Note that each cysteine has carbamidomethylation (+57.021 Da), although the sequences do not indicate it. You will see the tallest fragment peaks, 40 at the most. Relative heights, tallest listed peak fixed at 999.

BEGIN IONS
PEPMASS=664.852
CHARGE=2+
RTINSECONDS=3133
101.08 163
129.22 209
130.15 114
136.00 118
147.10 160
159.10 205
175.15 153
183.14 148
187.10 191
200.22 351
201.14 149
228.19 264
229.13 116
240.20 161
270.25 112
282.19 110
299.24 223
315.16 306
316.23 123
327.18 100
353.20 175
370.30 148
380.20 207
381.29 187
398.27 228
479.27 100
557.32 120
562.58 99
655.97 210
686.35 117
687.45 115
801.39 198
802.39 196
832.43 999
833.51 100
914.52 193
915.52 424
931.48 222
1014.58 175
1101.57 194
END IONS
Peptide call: QVAVVPSPTW(diox)GR
Estimated confidence: 35%
Annotation: {"175.15": "y1", "832.43": "y7", "931.48": "y8", "1101.57": "y10", "228.19": "b2", "299.24": "b3", "398.27": "b4", "282.19": "b3-NH3", "380.20": "b4-H2O", "479.27": "b5-H2O", "101.08": "a1", "200.22": "a2", "370.30": "a4", "655.97": "prec-H2O^2+", "833.51": "y7 isotope"}

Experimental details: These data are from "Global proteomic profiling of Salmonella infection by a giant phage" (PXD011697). The study asks whether mass spectrometry can characterise the proteome of the giant Salmonella phage SPN3US during liquid infection of Salmonella Typhimurium. Cultures were infected with phage or mock-infected with buffer and sampled at several time points after infection. Whole-cell proteins were separated by SDS-PAGE and each lane was cut into slices for LC-MS/MS. Conditions of this sample: organism: Salmonella enterica serovar Typhimurium; material: cells; medium: M9CA medium with glucose. Proteins were cut into peptides with trypsin. MS instrument: Orbitrap Fusion Lumos. MS2 resolution: low (0.5 m/z tolerance).